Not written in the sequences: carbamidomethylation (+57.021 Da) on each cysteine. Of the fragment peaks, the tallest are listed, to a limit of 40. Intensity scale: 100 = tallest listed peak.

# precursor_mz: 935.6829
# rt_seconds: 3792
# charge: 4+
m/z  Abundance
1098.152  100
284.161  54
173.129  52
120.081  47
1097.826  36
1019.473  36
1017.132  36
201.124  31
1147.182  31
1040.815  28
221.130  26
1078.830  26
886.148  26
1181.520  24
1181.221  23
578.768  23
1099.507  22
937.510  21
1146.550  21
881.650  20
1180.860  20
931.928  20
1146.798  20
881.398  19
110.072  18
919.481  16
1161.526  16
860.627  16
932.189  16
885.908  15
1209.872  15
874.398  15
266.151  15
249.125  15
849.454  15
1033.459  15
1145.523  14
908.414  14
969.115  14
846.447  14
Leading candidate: LSTFGNAGSSHLDYPKDSDLMEAFHCNQTQVNR
Est. probability: 90%
Mods: only the fixed ones
Formula: C158H239N47O55S2
Calculated mass: 3738.6791 Da
Precursor error: +6.2 ppm
Source protein: Cell cycle checkpoint protein RAD1 (RAD1, O60671)
Measured neutral mass: 3738.702 Da
Residues the ladder does not order: L1-S2, T3-F4, G8-S9, S10-Y14, P15-S18, L20-F24, C26-R33
Fragment annotation:
  110.07 imm H
  120.08 imm F
  173.13 a2
  201.12 b2
  221.13 int. TF-CO
  249.13 int. TF
  284.16 b3-H2O
  578.77 y9++
  874.40 y14++
  931.93 y15++
  969.12 y24+++
  1017.13 y26+++
  1019.47 y8
  1040.82 y27+++
  1078.83 y28+++
  1097.83 y29+++
  1098.15 y29+++ isotope
  1145.52 y19++

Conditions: Sample origin: Homo sapiens. Sample conditions: extract: whole proteome; method: triplex SILAC (light/medium/heavy), basic reversed-phase fractionation, Q Exactive; silac mix: light DMSO, medium lenalidomide 1 uM, heavy lenalidomide 10 uM; fraction: 13. The digestion used trypsin. The peptide ions were fragmented by HCD.